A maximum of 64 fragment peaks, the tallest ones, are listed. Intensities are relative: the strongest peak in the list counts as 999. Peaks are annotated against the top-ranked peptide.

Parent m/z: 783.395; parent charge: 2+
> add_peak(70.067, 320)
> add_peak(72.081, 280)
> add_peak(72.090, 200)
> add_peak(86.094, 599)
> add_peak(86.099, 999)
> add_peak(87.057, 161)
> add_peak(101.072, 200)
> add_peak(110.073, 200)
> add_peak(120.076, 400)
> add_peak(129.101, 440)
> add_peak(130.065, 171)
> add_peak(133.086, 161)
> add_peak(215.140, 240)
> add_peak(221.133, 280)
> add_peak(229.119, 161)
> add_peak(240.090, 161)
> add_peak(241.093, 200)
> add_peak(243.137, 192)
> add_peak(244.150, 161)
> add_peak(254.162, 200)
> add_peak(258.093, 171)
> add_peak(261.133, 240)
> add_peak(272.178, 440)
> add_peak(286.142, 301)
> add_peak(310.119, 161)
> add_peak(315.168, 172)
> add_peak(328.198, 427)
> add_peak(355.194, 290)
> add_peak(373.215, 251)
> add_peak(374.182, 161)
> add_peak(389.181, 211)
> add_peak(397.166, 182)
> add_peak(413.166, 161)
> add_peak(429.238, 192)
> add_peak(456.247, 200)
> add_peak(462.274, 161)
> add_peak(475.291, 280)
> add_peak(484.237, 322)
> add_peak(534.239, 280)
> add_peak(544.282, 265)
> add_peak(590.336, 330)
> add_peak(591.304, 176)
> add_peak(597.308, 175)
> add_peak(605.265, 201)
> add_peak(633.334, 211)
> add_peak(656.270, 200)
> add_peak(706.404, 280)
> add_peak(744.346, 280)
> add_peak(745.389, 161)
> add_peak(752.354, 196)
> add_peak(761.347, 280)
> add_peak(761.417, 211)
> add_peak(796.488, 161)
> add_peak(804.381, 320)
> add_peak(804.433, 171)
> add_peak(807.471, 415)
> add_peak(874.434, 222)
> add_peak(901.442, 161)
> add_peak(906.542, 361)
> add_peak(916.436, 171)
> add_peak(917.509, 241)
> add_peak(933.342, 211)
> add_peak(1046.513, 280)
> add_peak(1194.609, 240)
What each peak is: immonium V (72.081), immonium L/I (86.094), immonium N (87.057), y1-H2O (129.101), b3-H2O (254.162), b4-H2O (355.194), b4 (373.215), y4 (475.291), y5 (590.336), y10^2+ (597.308), y7 (804.433), y8 (917.509), y9 (1046.513)
Best match: GTLTFEIDVDTINK
Conf.: 90%
Mods: none
Molecular formula: C69H112N16O25
Monoisotopic mass: 1564.7985 Da
Species: Limosilactobacillus reuteri
Measured neutral mass: 1564.775 Da
Residues the ladder does not order: G1-T4, D8-V9, T11-K14

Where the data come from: Experimental condition: organism: Lactobacillus reuteri; strain: ATCC 23272; material: cell pellet; time: 60 h growth; medium: MRS broth, anaerobic. Peptides were produced with trypsin as the protease. Mass spectrometer: TripleTOF 5600.